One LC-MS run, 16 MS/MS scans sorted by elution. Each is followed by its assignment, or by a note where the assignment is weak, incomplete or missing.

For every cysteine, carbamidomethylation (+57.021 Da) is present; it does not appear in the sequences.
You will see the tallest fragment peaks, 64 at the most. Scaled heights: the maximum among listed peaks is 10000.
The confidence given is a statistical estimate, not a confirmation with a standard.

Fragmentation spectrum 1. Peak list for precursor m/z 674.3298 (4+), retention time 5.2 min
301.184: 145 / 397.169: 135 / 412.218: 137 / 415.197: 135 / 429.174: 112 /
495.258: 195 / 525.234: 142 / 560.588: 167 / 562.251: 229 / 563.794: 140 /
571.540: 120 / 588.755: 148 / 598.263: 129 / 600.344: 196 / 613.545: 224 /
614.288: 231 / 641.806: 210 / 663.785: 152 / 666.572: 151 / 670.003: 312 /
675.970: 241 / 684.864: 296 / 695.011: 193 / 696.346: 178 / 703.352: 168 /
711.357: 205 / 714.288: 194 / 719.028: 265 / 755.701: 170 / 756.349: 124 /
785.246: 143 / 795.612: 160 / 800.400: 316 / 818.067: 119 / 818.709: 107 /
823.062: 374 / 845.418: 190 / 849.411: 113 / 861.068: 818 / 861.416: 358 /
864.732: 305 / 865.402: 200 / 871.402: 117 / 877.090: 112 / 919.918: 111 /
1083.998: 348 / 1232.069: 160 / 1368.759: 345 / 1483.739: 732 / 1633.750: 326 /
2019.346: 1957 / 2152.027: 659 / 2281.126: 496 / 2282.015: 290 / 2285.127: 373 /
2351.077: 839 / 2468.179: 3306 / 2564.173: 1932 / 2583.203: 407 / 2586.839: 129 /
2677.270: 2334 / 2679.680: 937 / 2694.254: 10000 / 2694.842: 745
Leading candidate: LNDAQAPKEEDN(+0.98)NKPGKEDGNKPGK
Assignment confidence: 0.50
Lower-ranked matches: LN(+0.98)DAQAPKEEDNNKPGKEDGNKPGK 0.15; LNDAQ(+0.98)APKEEDNNKPGKEDGNKPGK 0.05; LNDAQAPKEEDNNKPGKEDGNKPGK as its M+1 isotope 0.05
Neutral mass: 2693.290 Da
Matched peaks for the leading candidate:
y3+ +PGK: 301.184
y6+ +GNK: 600.344
y11++: 563.794
y13++ +NK: 684.864
y14+ +N(+0.98): 1483.739
y14+++: 495.258
y21+: 2281.126
y23+++ +DA: 823.062
y24+++ +N: 861.068
b12++: 663.785
y17-H2O++: 919.918
y24-NH3+: 2564.173
b4-NH3+: 397.169
b5-NH3+: 525.234

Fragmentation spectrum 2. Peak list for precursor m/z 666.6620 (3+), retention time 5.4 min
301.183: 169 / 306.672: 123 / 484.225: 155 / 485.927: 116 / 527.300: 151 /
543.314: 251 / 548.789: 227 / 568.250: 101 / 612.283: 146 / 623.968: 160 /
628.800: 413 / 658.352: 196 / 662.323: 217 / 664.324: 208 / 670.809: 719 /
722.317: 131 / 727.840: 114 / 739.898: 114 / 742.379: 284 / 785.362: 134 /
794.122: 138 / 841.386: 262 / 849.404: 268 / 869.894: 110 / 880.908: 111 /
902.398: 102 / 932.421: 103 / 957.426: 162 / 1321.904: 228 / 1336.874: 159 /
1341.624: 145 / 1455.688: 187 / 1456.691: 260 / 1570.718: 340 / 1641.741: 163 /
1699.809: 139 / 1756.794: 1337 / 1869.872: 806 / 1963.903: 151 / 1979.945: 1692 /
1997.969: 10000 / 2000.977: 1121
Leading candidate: KLNDAQ(+0.98)APKEEDNN(+0.98)KPGK
Assignment confidence: 0.30
Lower-ranked matches: KLN(+0.98)DAQAPKEEDNN(+0.98)KPGK 0.25; KLNDAQ(+0.98)APKEEDN(+0.98)NKPGK 0.25; KLN(+0.98)DAQAPKEEDN(+0.98)NKPGK 0.15
Neutral mass: 1996.964 Da
Matched peaks for the leading candidate:
y3+ +PGK: 301.183
y6+ +NN(+0.98)K: 658.352
y11++: 628.800
y12++ +A: 664.324
y13+ +Q(+0.98): 1456.691
y16+ +NDA: 1756.794
y17+ +L: 1869.872
y17+++: 623.968
b7+: 742.379
b10++ +PKE: 548.789
b12++ +ED: 670.809
b13++ +N: 727.840
b14++ +N(+0.98): 785.362
b15++ +K: 849.404
y16-H2O++: 869.894
prec+: 1997.969

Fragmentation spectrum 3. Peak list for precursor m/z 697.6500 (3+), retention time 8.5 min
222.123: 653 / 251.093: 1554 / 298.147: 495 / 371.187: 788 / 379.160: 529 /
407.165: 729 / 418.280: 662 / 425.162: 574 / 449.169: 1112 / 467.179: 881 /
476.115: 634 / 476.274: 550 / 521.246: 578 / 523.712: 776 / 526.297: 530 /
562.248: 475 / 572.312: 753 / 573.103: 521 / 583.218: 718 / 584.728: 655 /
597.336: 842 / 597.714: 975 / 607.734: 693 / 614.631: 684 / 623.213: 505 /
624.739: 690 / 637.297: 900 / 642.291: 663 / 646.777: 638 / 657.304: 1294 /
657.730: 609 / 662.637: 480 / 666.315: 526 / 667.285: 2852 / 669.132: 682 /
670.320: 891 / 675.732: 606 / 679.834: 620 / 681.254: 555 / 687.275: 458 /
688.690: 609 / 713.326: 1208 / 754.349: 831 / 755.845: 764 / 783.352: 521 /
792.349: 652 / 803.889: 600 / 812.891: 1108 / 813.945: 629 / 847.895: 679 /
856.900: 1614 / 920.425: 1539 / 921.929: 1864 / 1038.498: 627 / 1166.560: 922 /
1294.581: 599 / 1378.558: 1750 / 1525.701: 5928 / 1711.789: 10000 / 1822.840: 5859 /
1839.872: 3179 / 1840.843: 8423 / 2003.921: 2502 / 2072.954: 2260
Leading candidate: unknown
Neutral mass: 2089.928 Da

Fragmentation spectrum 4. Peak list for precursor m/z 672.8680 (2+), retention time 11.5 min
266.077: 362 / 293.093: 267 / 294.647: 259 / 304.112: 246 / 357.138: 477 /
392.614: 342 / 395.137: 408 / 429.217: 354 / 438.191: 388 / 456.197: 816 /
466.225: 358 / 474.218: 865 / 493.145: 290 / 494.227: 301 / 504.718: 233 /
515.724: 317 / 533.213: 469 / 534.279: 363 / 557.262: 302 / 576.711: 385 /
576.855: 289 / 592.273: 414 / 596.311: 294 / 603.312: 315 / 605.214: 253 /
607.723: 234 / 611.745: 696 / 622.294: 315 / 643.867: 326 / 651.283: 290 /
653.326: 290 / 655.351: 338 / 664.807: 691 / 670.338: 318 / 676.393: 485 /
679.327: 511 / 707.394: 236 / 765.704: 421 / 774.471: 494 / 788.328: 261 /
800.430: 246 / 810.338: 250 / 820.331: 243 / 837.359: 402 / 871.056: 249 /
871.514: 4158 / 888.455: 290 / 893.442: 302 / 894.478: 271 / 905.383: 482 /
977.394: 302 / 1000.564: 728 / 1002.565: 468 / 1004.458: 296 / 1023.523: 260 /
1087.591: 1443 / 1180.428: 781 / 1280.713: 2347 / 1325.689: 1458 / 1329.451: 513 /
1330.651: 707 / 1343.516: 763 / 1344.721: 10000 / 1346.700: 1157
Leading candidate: ASVSEPVGGTVTIK
Assignment confidence: 0.80
Neutral mass: 1343.721 Da
Matched peaks:
y8+: 774.471
y9+ +P: 871.514
y10+ +E: 1000.564
y11+ +S: 1087.591
b5+: 474.218
b7+ +PV: 670.338

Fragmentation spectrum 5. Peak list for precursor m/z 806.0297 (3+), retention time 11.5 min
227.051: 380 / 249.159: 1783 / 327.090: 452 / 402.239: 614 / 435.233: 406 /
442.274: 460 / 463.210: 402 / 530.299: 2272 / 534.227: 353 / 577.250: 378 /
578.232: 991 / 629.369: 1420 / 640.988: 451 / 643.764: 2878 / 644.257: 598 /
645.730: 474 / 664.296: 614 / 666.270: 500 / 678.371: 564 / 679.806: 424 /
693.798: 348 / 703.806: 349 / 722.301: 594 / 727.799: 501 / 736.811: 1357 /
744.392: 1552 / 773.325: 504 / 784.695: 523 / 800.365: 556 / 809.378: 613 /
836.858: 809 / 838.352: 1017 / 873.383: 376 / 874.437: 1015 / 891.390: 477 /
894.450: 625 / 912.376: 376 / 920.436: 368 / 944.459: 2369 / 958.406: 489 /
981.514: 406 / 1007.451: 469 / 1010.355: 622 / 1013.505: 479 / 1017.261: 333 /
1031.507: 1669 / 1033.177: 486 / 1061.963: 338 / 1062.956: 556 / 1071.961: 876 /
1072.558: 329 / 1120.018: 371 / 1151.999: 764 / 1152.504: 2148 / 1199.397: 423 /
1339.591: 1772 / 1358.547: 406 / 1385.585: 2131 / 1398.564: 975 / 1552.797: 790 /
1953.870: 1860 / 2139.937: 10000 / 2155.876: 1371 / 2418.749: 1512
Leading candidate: IYGEN(+0.98)GSKSM(+15.99)SDVSAEDVQNLR
Assignment confidence: 0.90
Chemical formula: C98H158N28O41S
Neutral mass: 2415.067 Da
Matched peaks:
y3+ +NLR: 402.239
y4+ +Q: 530.299
y5+ +V: 629.369
y6+ +D: 744.392
y8+ +AE: 944.459
y9+ +S: 1031.507
y18+: 1953.870
y20+ +GE: 2139.937
y21++ +Y: 1151.999
b4+: 463.210
b5+ +N(+0.98): 578.232
b7+ +GS: 722.301
b12++: 643.764
b13+ +V: 1385.585
b14++ +S: 736.811
b16++ +AE: 836.858
y9-H2O+: 1013.505
y20-NH3++: 1061.963
b10-NH3++: 534.227
b11-H2O++: 577.250
b14-H2O++: 727.799
a2+: 249.159
prec-CH4SO+++: 784.695
prec-NH3+++: 800.365

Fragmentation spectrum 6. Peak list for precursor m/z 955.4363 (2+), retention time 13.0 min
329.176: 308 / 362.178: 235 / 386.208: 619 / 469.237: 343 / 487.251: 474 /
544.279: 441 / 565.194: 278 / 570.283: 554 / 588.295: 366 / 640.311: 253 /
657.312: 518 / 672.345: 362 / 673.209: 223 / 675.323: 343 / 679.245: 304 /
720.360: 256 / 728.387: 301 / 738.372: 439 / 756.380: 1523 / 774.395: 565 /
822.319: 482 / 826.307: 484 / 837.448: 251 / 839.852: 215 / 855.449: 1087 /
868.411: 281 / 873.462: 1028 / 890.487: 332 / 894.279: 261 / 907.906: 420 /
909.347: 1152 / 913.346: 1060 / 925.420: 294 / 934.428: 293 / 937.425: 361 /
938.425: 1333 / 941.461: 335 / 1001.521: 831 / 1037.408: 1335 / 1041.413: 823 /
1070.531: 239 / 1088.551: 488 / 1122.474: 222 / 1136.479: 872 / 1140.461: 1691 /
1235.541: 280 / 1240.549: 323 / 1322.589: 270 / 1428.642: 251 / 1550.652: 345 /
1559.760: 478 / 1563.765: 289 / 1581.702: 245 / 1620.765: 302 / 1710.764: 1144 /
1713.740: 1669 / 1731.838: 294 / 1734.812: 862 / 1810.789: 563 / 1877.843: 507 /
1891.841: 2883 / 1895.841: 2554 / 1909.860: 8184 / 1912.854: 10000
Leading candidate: unknown
Neutral mass: 1908.858 Da

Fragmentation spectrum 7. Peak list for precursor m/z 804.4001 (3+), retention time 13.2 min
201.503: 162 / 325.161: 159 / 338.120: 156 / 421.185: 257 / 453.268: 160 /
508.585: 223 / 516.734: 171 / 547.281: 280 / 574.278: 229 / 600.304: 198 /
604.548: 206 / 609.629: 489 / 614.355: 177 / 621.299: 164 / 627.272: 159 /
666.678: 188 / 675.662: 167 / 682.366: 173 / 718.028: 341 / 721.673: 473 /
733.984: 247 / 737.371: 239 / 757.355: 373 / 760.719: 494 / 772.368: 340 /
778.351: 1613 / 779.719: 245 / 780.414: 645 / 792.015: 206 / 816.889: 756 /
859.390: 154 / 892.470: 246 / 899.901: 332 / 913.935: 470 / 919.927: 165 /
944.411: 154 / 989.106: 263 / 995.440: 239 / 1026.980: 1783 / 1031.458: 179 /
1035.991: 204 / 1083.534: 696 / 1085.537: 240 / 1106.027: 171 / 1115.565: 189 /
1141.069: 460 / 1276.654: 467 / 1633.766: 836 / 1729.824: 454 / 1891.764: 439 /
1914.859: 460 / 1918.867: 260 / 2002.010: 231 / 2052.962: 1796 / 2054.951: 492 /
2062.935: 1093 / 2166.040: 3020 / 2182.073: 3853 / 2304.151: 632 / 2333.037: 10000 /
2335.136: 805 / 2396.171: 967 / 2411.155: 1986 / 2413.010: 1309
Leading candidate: VDKTVAPSTCSKPTCPPPELLGG
Assignment confidence: 0.65
Neutral mass: 2410.178 Da
Matched peaks:
y7+: 682.366
b6+: 614.355
b15++: 816.889
b16+ +P: 1729.824
b17++ +P: 913.935
b19+ +PE: 2052.962
b19++: 1026.980
b20+ +L: 2166.040
b20++: 1083.534
b8-H2O+: 780.414
int PELL: 453.268

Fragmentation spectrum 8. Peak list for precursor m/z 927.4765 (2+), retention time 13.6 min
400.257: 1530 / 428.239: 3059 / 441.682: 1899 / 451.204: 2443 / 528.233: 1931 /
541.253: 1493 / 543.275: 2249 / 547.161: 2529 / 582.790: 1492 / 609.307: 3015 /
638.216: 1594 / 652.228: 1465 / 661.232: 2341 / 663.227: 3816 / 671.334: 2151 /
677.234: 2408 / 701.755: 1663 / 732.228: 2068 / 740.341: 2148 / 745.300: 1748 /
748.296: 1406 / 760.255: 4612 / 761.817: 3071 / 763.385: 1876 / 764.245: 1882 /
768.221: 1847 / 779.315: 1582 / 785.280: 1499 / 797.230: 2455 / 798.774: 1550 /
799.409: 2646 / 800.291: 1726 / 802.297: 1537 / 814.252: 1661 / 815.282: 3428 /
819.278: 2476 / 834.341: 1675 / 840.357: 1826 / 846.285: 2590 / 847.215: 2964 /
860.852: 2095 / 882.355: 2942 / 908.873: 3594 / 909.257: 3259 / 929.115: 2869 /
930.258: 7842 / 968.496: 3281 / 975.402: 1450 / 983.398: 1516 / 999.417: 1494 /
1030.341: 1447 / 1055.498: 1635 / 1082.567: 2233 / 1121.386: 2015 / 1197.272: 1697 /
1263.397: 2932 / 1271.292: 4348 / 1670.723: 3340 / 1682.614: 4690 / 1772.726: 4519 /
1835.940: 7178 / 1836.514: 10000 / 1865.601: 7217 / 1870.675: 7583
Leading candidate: LSQVN(+0.98)GATPVSPIEPESK
Assignment confidence: 0.40
Neutral mass: 1852.938 Da
Matched peaks:
y7+: 799.409
y10+ +PVS: 1082.567
y15++: 763.385
b5+: 543.275
b7+ +GA: 671.334
b10+ +TPV: 968.496

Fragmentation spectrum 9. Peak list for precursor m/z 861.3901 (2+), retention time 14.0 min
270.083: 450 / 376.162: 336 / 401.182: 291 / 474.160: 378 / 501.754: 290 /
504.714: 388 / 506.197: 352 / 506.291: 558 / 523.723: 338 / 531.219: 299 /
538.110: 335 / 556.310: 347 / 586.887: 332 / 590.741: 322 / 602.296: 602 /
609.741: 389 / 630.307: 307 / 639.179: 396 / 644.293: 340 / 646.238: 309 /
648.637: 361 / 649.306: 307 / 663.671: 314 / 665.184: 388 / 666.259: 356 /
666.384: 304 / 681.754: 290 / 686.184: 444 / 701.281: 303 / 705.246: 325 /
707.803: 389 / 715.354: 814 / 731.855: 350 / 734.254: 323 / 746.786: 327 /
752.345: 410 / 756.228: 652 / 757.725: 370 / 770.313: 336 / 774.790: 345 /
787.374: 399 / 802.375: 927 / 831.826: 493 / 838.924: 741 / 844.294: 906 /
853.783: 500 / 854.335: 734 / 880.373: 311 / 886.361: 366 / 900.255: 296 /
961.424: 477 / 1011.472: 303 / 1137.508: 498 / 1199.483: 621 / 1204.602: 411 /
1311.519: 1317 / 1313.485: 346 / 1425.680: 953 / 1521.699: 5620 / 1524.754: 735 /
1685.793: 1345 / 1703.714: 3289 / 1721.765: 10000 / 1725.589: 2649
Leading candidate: EAPILQM(+15.99)EQN(+0.98)GDFGR
Assignment confidence: 0.25
Lower-ranked matches: AEAELCSEAEETRAR 0.20
Neutral mass: 1720.766 Da
Matched peaks for the leading candidate:
y13+: 1521.699
y10-H2O++: 590.741
y13-H2O++: 752.345
b5-H2O+: 506.291

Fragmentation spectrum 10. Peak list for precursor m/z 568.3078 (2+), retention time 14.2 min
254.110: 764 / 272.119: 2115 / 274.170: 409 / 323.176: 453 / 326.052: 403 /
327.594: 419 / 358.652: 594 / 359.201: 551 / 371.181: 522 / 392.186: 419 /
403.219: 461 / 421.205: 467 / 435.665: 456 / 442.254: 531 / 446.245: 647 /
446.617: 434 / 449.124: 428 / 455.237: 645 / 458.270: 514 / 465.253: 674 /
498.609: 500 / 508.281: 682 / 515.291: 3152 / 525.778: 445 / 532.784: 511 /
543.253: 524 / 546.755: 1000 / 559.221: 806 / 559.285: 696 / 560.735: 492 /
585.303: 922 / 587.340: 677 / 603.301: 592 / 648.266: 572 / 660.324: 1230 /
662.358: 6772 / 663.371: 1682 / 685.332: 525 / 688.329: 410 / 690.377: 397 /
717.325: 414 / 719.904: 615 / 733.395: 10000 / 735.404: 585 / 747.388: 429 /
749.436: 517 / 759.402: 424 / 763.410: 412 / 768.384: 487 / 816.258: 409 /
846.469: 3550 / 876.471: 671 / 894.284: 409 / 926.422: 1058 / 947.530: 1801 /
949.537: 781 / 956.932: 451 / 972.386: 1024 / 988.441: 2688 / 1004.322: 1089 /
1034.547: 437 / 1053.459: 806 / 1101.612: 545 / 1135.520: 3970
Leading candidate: TSTLAFGVPSR
Assignment confidence: 0.75
Neutral mass: 1134.601 Da
Matched peaks:
y3+ +PSR: 359.201
y4+ +V: 458.270
y5+ +G: 515.291
y6+ +F: 662.358
y7+ +A: 733.395
y8+ +L: 846.469
y9+ +T: 947.530
y10+ +S: 1034.547
b4+: 403.219
b3-H2O+: 272.119
b7-H2O+: 660.324
b8-H2O+: 759.402

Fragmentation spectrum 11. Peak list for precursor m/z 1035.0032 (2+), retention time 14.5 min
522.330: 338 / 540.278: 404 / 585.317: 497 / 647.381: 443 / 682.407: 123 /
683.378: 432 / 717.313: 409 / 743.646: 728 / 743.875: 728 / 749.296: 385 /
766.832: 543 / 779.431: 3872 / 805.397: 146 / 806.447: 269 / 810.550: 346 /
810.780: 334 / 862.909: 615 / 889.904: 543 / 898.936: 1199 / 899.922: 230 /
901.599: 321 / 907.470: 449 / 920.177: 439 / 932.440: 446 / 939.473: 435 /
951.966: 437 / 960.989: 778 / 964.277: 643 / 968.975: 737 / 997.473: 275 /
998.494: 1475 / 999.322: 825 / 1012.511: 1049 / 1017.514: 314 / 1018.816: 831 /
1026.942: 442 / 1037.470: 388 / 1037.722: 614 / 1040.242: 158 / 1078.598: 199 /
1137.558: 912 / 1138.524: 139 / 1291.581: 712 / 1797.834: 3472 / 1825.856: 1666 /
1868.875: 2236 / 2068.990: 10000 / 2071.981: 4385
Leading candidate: TVAPSTCSKPTCPPPELLGG
Assignment confidence: 0.90
Chemical formula: C88H145N23O30S2
Neutral mass: 2067.992 Da
Peptide ends: one end was not made by the enzyme
Matched peaks:
y6+: 585.317
y8+ +PP: 779.431
y9+ +C: 939.473
y11+ +PT: 1137.558
y17+: 1797.834
y18+ +A: 1868.875
b7+: 717.313
b9+ +SK: 932.440
b18++: 968.975
b19++ +G: 997.473
prec+: 2068.990

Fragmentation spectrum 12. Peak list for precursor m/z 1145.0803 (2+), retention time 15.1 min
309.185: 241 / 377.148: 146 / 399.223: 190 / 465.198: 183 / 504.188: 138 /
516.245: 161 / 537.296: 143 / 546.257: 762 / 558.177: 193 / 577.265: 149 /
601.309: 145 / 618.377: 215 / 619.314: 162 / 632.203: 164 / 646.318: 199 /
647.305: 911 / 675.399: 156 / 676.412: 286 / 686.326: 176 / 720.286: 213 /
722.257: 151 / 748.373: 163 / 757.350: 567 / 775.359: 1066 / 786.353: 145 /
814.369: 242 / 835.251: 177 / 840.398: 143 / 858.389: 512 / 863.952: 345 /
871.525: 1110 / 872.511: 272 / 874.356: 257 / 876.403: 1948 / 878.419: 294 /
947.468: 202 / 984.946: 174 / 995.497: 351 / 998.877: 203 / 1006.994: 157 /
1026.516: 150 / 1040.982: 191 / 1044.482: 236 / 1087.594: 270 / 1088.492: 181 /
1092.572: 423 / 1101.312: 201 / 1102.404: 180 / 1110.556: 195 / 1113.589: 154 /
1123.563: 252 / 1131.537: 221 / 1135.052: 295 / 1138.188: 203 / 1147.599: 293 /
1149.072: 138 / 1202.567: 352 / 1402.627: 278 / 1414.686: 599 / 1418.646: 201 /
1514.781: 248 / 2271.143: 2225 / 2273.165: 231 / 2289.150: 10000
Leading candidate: ADIVM(+15.99)TQTPASASEPVGGTVTIK
Assignment confidence: 0.75
Neutral mass: 2288.146 Da
Matched peaks:
y6+: 618.377
y7+ +G: 675.399
y9+ +PV: 871.525
y11+ +SE: 1087.594
y16+: 1514.781
y20++: 995.497
b4+: 399.223
b5+ +M(+15.99): 546.257
b6+ +T: 647.305
b7+ +Q: 775.359
b8+ +T: 876.403
b11+ +PAS: 1131.537
b12+ +A: 1202.567
b14+ +SE: 1418.646
y18-NH3++: 863.952
b7-H2O+: 757.350
b8-H2O+: 858.389
prec+: 2289.150
int M(+15.99)TQ: 377.148

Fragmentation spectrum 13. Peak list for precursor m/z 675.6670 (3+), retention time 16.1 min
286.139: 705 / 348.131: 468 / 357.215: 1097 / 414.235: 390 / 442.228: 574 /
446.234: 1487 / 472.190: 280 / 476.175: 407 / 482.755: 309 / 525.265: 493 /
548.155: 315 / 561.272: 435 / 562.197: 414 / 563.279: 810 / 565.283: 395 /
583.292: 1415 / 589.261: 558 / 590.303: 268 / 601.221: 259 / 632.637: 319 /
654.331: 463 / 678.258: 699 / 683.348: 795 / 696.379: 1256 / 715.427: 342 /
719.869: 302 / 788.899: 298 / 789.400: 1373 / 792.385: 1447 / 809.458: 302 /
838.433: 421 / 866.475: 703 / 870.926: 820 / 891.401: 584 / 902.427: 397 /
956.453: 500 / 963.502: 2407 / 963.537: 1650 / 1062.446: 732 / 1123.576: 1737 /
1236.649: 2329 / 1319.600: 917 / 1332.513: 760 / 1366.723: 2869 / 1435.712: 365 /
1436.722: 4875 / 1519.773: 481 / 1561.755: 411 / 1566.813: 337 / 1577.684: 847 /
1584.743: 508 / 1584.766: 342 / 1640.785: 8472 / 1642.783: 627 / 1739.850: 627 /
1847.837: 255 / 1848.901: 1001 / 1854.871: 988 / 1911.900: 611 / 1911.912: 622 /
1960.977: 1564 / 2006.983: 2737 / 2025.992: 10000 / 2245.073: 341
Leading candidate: none found
Neutral mass: 2023.979 Da

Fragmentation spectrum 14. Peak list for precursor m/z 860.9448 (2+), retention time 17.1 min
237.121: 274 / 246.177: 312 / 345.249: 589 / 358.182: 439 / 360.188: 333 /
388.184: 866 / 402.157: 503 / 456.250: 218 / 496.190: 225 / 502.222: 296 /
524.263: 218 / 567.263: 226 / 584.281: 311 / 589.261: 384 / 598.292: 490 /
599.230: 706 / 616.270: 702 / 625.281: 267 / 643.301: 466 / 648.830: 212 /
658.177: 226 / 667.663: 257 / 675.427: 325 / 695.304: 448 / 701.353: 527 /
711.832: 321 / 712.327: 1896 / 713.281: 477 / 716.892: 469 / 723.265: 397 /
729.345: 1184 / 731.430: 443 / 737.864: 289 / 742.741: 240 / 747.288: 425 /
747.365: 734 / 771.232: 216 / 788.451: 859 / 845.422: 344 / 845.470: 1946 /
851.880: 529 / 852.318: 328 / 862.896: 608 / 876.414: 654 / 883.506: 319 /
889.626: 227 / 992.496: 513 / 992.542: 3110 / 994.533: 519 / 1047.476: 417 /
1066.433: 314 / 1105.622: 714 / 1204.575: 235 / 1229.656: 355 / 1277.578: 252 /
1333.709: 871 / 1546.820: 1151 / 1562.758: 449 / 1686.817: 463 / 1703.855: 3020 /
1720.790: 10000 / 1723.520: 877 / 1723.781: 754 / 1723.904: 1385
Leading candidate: no reliable match
Neutral mass: 1719.875 Da

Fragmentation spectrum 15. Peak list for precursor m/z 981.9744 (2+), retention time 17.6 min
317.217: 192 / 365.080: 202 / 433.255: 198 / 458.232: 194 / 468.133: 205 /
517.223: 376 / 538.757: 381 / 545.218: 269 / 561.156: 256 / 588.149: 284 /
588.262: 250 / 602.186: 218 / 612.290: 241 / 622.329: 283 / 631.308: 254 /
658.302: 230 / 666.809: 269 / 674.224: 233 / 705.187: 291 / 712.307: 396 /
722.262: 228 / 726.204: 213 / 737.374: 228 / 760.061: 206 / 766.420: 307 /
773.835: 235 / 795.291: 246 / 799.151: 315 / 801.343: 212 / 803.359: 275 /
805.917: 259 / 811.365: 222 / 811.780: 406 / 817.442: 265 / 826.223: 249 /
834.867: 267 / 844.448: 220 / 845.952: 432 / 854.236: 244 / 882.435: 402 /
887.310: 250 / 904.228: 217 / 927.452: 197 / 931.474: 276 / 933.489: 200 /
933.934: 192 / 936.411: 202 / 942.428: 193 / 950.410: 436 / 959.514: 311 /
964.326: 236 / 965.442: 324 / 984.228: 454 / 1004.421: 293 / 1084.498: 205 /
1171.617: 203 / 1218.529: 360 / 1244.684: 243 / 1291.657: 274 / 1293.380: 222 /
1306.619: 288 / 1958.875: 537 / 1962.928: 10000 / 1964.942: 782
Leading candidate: SNDDLLAGM(+15.99)AGGVNVTN(+0.98)GIK
Assignment confidence: 0.35
Lower-ranked matches: SNDDLLAGM(+15.99)AGGVN(+0.98)VTNGIK 0.05
Neutral mass: 1961.934 Da
Matched peaks for the leading candidate:
y3+ +GIK: 317.217
y10+: 959.514
b5+: 545.218
b6+ +L: 658.302
b7-NH3+: 712.307
a5+: 517.223
prec+: 1962.928

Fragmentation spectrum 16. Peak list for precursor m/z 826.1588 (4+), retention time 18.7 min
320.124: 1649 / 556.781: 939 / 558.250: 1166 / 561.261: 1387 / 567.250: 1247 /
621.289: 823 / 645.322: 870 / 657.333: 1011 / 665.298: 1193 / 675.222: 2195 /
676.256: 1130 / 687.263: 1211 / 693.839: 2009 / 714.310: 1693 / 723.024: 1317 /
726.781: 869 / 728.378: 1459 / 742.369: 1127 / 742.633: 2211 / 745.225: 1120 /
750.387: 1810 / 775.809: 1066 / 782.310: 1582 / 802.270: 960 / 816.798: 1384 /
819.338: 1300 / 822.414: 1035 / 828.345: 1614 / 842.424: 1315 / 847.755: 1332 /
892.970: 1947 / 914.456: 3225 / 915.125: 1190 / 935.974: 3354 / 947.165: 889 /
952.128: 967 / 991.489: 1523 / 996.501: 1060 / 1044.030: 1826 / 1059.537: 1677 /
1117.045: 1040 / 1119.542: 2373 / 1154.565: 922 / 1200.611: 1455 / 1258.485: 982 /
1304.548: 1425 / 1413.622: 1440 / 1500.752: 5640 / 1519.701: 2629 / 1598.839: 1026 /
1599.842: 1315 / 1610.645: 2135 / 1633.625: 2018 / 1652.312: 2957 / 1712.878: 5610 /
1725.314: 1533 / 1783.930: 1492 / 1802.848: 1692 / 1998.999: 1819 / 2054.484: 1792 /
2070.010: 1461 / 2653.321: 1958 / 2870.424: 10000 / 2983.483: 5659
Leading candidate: N(+0.98)GFIQSLKDDPSQSANVLGEAQKLN(+0.98)DSQAPK
Assignment confidence: 0.55
Lower-ranked matches: N(+0.98)GFIQSLKDDPSQSANVLGEAQ(+0.98)KLNDSQAPK 0.35
Neutral mass: 3300.606 Da
Matched peaks for the leading candidate:
y6+: 645.322
y11+: 1200.611
y13++ +GE: 693.839
y14++ +L: 750.387
y15+ +V: 1598.839
y16+ +N: 1712.878
y17+ +A: 1783.930
y18++ +S: 935.974
y19+ +Q: 1998.999
y21+++ +PS: 728.378
y24+++ +KDD: 847.755
y26+++ +SL: 914.456
b3+ +N(+0.98)GF: 320.124
b5+ +IQ: 561.261
b10+: 1119.542
b17+: 1802.848
y10-NH3++: 556.781
y19-NH3++: 991.489
y15+ isotope: 1599.842

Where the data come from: The sample under study is from Mus musculus. Recorded for this sample: strain: C2C12; material: myoblast cells; treatment: mVenus antibody immunoprecipitation; time: 48 hours after transfection; medium: DMEM with 10% fetal bovine serum. Cleaved with trypsin. Measured on timsTOF Pro.